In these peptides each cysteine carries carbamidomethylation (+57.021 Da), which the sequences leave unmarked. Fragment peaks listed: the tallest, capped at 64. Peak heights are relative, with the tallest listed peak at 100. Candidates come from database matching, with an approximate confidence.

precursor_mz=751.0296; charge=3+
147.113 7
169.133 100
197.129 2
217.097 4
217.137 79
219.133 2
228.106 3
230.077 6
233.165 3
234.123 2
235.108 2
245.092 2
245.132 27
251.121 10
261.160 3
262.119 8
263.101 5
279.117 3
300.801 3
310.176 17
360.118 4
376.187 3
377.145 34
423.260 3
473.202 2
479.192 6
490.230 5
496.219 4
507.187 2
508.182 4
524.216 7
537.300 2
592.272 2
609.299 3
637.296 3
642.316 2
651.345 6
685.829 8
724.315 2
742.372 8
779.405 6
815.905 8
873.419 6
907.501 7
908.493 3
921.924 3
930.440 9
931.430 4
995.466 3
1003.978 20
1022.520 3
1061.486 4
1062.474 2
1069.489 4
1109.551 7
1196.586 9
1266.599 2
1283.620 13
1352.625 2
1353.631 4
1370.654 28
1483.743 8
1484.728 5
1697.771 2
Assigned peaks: [(147.113, "y1"), (217.137, "a2"), (230.077, "internal ND"), (233.165, "internal FL-CO"), (234.123, "internal FN-CO"), (235.108, "internal DF-CO"), (245.132, "b2"), (251.121, "internal MF-CO"), (261.160, "internal FL"), (262.119, "internal FN"), (263.101, "internal DF"), (279.117, "internal MF"), (310.176, "y2"), (376.187, "internal DFL"), (377.145, "internal FND"), (423.260, "y3"), (490.230, "internal NDFL"), (508.182, "internal MFND"), (524.216, "internal FNDF"), (537.300, "y4"), (642.316, "y11++"), (651.345, "y5"), (685.829, "y12++"), (742.372, "y13++"), (779.405, "y6"), (815.905, "y14++"), (873.419, "y15++"), (907.501, "y7"), (921.924, "y16-NH3++"), (930.440, "y16++"), (995.466, "y17-NH3++"), (1003.978, "y17++"), (1022.520, "y8"), (1069.489, "y18++"), (1109.551, "y9"), (1196.586, "y10"), (1266.599, "y11-NH3"), (1283.620, "y11"), (1353.631, "y12-NH3"), (1370.654, "y12"), (1483.743, "y13")]
Proposed peptides:
  LMFNDFLSSSSDKQNNLYK - 99%
Mass error: +1.9 ppm
Intensity explained: 70%
Cleavages seen: 18 of 18
Protein's organism: Rattus norvegicus

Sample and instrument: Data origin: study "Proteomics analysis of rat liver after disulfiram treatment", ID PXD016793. Sampled organism(s): Rattus norvegicus. Sample conditions: strain: Sprague-Dawley; material: liver; treatment: none (standard diet alone); dose: 0 mg/kg body weight; medium: standard diet; time: 12 weeks. Digestion enzyme: trypsin. Acquired on Q Exactive with HCD.